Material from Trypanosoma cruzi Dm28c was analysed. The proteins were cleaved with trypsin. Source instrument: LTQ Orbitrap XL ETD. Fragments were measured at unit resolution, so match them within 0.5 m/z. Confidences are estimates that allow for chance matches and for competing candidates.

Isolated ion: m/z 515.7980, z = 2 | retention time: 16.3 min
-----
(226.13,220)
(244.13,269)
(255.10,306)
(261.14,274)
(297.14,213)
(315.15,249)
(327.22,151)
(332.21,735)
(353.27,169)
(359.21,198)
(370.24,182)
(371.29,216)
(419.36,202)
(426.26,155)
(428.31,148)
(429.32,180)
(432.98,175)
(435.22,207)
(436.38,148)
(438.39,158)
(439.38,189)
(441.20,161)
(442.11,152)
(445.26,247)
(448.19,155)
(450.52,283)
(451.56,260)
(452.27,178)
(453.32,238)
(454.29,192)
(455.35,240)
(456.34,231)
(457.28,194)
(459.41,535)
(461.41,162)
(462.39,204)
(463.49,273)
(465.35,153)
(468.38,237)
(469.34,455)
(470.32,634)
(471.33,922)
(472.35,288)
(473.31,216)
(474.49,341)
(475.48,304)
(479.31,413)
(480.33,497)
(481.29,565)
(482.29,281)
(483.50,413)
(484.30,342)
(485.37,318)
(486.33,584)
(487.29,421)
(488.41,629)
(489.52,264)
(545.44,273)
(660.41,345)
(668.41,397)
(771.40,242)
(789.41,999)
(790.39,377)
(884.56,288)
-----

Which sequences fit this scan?
LKEDAAQKK
Probability: 0.99
Lower-ranked matches: nothing close

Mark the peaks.
b(3)-H2O 353.27, b(3) 371.29, y(8)²⁺ 459.41, b(4)-H2O 468.38, y(4) 474.49, b(4) 486.33, y(5) 545.44, y(6) 660.41, y(7) 789.41, y(7) M+1 790.39, b(8) 884.56

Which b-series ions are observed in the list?
b3, b4 and b8.